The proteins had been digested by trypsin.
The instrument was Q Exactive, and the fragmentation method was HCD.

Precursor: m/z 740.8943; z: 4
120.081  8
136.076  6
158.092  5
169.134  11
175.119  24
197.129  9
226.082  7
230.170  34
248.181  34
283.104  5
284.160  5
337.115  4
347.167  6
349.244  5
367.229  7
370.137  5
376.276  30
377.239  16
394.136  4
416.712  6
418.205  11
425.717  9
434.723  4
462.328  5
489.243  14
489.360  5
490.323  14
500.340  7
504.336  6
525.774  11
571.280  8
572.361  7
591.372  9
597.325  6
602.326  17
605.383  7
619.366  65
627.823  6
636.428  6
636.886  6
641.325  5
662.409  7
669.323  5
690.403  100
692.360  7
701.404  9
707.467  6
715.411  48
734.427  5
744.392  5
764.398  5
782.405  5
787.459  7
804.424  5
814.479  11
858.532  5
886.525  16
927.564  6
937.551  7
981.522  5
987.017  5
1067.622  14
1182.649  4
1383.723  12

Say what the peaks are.
120.081 [F immonium], 158.092 [y1-NH3], 169.134 [internal-PV-CO], 175.119 [y1], 197.129 [internal-PV], 230.170 [tag ion], 284.160 [internal-PVS], 347.167 [y3], 349.244 [a1], 377.239 [b1], 418.205 [y4], 462.328 [a2], 489.243 [y5], 490.323 [b2], 591.372 [a3], 602.326 [y6], 619.366 [b3], 662.409 [a4], 690.403 [b4], 715.411 [y7], 787.459 [b5], 814.479 [y8], 858.532 [a6], 886.525 [b6], 927.564 [y9], 1067.622 [y11-CH4SO], 1182.649 [y12-CH4SO], 1383.723 [b11-NH3]

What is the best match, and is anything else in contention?
1) (+229.16)-FLEAPVSGNQQLSNDGM(+15.99)LVILAAGDR, probability 90%

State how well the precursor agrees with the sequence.
The deviation from the calculated m/z of 740.8892 is +6.9 ppm.

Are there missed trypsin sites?
There are none.